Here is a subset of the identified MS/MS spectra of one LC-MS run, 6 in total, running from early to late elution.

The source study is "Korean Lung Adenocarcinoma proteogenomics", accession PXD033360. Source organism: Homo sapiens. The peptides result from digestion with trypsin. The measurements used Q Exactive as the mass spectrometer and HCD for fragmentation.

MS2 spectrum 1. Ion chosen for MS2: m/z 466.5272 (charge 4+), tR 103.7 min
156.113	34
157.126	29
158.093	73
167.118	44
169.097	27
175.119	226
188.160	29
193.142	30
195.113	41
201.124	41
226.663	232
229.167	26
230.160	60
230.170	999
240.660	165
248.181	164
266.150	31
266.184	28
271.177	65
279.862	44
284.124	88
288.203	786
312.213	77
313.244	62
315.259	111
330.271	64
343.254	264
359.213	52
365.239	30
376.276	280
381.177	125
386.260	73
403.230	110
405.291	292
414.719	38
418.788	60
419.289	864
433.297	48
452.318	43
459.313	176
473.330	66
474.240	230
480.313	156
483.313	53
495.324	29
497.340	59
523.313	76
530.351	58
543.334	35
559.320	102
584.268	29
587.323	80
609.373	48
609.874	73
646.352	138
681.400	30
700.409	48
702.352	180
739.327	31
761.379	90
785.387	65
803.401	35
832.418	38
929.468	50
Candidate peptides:
  [TMT6plex]-LHK[TMT6plex]PPADSGVDLR (99%)
Precursor mass error: +0.9 ppm
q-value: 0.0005
Organism: Homo sapiens
Stretches of unproven order: none
Annotation: y1-17 158.09; internal-PP-28 167.12; internal-PA 169.10; y1 175.12; internal-PP 195.11; whole tag 230.17; b2^2 240.66; internal-PPA 266.15; y2-17 271.18; b3^3 279.86; internal-PAD 284.12; y2 288.20; b4^3 312.21; a1 315.26; b1 343.25; internal-PPAD 381.18; y3 403.23; b3^2 419.29; a2 452.32; b2 480.31; internal-HK[TMT6plex] 495.32; y5 559.32; b7^2 609.37; y6 646.35; b9^2 681.40; y7 761.38; y8 832.42; y9 929.47

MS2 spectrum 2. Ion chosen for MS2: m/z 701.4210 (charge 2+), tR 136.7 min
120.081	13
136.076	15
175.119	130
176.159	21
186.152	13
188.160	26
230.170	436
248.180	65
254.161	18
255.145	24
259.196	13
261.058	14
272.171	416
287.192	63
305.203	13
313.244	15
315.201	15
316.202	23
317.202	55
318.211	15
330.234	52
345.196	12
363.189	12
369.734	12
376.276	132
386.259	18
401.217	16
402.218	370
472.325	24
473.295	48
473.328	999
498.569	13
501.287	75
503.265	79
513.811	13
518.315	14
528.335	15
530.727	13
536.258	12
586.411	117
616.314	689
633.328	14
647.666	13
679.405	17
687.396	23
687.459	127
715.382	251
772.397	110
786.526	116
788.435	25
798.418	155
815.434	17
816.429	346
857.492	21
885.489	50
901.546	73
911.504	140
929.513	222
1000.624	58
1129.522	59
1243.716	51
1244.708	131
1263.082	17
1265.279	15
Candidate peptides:
  [TMT6plex]-GDVDVTLPK[TMT6plex] (99%)
Precursor mass error: -0.4 ppm
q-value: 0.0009
Organism: Homo sapiens
Stretches of unproven order: none
Annotation: whole tag 230.17; a1 259.20; b1 287.19; y1 376.28; b2 402.22; a3 473.30; y2 473.33; b3 501.29; y3 586.41; b4 616.31; y4 687.46; b5 715.38; y5 786.53; a6 788.44; b6-18 798.42; b6 816.43; b7-18 911.50; b7 929.51; y7 1000.62

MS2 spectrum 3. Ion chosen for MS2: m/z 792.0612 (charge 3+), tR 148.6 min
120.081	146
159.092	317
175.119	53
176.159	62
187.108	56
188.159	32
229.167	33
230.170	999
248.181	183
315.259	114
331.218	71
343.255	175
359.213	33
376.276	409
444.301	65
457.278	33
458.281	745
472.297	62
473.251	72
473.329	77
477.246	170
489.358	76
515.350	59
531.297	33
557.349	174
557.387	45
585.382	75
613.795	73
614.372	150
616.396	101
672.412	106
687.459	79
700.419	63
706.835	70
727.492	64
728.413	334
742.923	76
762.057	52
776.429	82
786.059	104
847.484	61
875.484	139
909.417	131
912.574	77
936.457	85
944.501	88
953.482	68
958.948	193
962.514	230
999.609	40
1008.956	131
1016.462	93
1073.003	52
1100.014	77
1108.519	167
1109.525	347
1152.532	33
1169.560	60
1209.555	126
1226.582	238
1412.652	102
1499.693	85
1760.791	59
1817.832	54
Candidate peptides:
  [TMT6plex]-LDVGNFSWGSEC[Carbamidomethyl]C[Carbamidomethyl]TRK[TMT6plex] (99%)
Precursor mass error: +0.3 ppm
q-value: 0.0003
Organism: Homo sapiens
Stretches of unproven order: S10-E11, C12-R15
Annotation: imm F 120.08; imm W 159.09; whole tag 230.17; a1 315.26; b1 343.26; y1 376.28; b2 458.28; y5^2 477.25; y2-17 515.35; b3 557.35; y8^2 613.80; b4 614.37; y3-17 616.40; a5 700.42; y9^2 706.84; b5 728.41; y4-17 776.43; precursor-18^3 786.06; a6 847.48; b6 875.48; y13^2 909.42; y5-17 936.46; b7-18 944.50; y5 953.48; y14^2 958.95; b7 962.51; y15^2 1016.46; y7-17 1152.53; y7 1169.56; y8-17 1209.56; y8 1226.58; y9 1412.65; y10 1499.69; y12 1760.79; y13 1817.83

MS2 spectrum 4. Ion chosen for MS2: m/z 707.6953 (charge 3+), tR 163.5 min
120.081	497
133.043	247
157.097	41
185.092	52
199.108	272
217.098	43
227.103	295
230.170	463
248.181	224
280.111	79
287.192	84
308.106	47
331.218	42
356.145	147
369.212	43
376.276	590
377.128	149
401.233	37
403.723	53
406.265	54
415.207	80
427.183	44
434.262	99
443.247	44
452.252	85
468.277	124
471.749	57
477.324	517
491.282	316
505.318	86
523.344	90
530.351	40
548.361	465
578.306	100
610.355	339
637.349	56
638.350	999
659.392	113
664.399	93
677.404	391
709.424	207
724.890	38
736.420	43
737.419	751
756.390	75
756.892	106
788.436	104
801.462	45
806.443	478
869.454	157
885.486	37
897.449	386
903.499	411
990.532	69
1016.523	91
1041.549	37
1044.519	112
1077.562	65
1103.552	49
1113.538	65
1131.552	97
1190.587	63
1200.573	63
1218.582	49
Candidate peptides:
  [TMT6plex]-GFGFVC[Carbamidomethyl]FSSPEEATK[TMT6plex] (99%)
Precursor mass error: -0.6 ppm
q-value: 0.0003
Stretches of unproven order: none
Annotation: imm F 120.08; imm C(cam) 133.04; internal-SP-28 157.10; internal-SP 185.09; internal-PE-28 199.11; internal-PE 227.10; whole tag 230.17; internal-C[Carbamidomethyl]F-28 280.11; b1 287.19; internal-C[Carbamidomethyl]F 308.11; internal-PEE 356.15; y1 376.28; y5^2 403.72; a2 406.27; internal-PEEA 427.18; b2 434.26; y6-18^2 443.25; y6^2 452.25; y2 477.32; b3 491.28; y3-18 530.35; y3 548.36; a4 610.36; b4 638.35; y4-18 659.39; y4 677.40; a5 709.42; b5 737.42; y5-18 788.44; y5 806.44; a6 869.45; y6-18 885.49; b6 897.45; y6 903.50; y7 990.53; a7 1016.52; b7 1044.52; y8 1077.56; a8 1103.55; b8-18 1113.54; b8 1131.55; a9 1190.59; b9-18 1200.57; b9 1218.58

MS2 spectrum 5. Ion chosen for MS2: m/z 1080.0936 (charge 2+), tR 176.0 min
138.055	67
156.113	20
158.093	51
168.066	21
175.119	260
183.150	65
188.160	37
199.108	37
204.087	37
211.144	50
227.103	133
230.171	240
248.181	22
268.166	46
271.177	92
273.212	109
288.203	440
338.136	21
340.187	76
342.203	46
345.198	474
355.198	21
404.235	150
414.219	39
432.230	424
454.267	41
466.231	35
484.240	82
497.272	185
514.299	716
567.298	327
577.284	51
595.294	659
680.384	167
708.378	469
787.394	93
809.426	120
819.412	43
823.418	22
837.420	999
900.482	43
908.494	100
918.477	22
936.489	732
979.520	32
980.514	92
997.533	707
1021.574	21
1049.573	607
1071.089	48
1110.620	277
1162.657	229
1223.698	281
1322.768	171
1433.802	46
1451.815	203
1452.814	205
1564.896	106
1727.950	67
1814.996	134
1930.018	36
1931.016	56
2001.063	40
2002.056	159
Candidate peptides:
  [TMT6plex]-DSYIEVLLPLGSEPELR (99%)
Precursor mass error: +0.1 ppm
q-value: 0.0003
Organism: Homo sapiens
Stretches of unproven order: G11-E13, P14-E15
Annotation: y1-17 158.09; y1 175.12; internal-LP-28 183.15; internal-EP-28 199.11; internal-LP 211.14; internal-EP 227.10; whole tag 230.17; internal-PLG 268.17; y2-17 271.18; y2 288.20; internal-PEL 340.19; internal-IEV 342.20; b1 345.20; internal-PLGS 355.20; a2 404.24; b2-18 414.22; b2 432.23; internal-PLGSE 484.24; y4-17 497.27; y4 514.30; a3 567.30; b3-18 577.28; b3 595.29; a4 680.38; b4 708.38; y7 787.39; a5 809.43; b5-18 819.41; b5 837.42; y8 900.48; a6 908.49; b6-18 918.48; b6 936.49; y9-18 979.52; y9-17 980.51; y9 997.53; a7 1021.57; b7 1049.57; precursor-18^2 1071.09; y10 1110.62; b8 1162.66; y11 1223.70; y12 1322.77; y13-18 1433.80; y13 1451.82; y13+i 1452.81; y14 1564.90; y15 1727.95; y16 1815.00

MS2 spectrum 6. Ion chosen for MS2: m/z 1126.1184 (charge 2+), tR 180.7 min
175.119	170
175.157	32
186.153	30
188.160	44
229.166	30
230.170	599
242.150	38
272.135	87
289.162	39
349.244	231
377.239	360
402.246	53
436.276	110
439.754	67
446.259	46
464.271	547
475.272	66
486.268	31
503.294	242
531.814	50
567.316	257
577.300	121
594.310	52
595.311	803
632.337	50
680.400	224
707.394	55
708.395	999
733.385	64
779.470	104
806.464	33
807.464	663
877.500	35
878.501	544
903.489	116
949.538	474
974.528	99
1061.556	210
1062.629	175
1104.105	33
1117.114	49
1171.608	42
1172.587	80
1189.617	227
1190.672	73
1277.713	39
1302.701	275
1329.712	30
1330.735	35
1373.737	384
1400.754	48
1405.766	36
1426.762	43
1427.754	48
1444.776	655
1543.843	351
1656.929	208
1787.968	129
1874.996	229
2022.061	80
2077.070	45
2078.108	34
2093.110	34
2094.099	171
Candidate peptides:
  [TMT6plex]-FSMLVAAIQSAGLTETLNR (99%)
Precursor mass error: -1.0 ppm
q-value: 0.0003
Organism: Homo sapiens
Stretches of unproven order: none
Annotation: y1 175.12; whole tag 230.17; internal-IQ 242.15; y2-17 272.14; y2 289.16; a1 349.24; b1 377.24; y3 402.25; a2 436.28; b2-18 446.26; b2 464.27; y4-17 486.27; y4 503.29; a3 567.32; b3-18 577.30; b3 595.31; y5 632.34; a4 680.40; b4 708.40; y6 733.39; a5 779.47; b5 807.46; b6 878.50; y8 903.49; b7 949.54; y9 974.53; y10 1061.56; b8 1062.63; precursor-18^2 1117.11; y11-18 1171.61; y11-17 1172.59; y11 1189.62; b9 1190.67; b10 1277.71; y12 1302.70; b11-18 1330.74; y13 1373.74; b12 1405.77; y14-18 1426.76; y14-17 1427.75; y14 1444.78; y15 1543.84; y16 1656.93; y17 1787.97; y18 1875.00